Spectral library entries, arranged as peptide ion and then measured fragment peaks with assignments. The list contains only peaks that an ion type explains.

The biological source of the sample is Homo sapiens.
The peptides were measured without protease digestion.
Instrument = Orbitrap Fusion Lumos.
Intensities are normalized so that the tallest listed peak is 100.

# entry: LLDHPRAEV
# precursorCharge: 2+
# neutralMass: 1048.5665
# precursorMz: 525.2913
| m/z | RA | Ion |
| :-: | :-: | :-: |
| 110.072 | 3 | Imm-H |
| 199.181 | 10 | a(2) |
| 225.099 | 2 | DH-CO internal |
| 227.176 | 3 | b(2) |
| 253.094 | 2 | DH internal |
| 342.203 | 2 | b(3) |
| 451.268 | 6 | a(4) |
| 479.263 | 5 | b(4) |
| 571.322 | 31 | y(5) |
| 708.381 | 29 | y(6) |
| 805.397 | 2 | y(7)-H2O |
| 823.409 | 44 | y(7) |
| 918.482 | 2 | y(8)-H2O |
| 932.497 | 7 | b(8) |
| 936.492 | 23 | y(8) |
| 1049.577 | 100 | parent |
Estimated confidence: 99%

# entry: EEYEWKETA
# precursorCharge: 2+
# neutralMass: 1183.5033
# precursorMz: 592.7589
| m/z | RA | Ion |
| :-: | :-: | :-: |
| 136.076 | 93 | Imm-Y |
| 159.092 | 17 | Imm-W |
| 191.103 | 25 | y(2) |
| 231.098 | 47 | a(2) |
| 241.083 | 30 | b(2)-H2O |
| 259.093 | 46 | b(2) |
| 265.119 | 17 | EY-CO internal |
| 293.114 | 40 | EY internal |
| 315.183 | 29 | WK internal |
| 404.147 | 28 | b(3)-H2O |
| 444.226 | 21 | EWK internal |
| 448.242 | 55 | y(4) |
| 533.190 | 20 | b(4)-H2O |
| 616.311 | 18 | y(5)-H2O |
| 634.322 | 100 | y(5) |
| 719.270 | 17 | b(5)-H2O |
| 745.355 | 26 | y(6)-H2O |
| 763.366 | 48 | y(6) |
| 908.419 | 18 | y(7)-H2O |
| 926.429 | 80 | y(7) |
| 976.408 | 36 | b(7)-H2O |
| 994.419 | 15 | b(7) |
| 1077.456 | 17 | b(8)-H2O |
Estimated confidence: 99%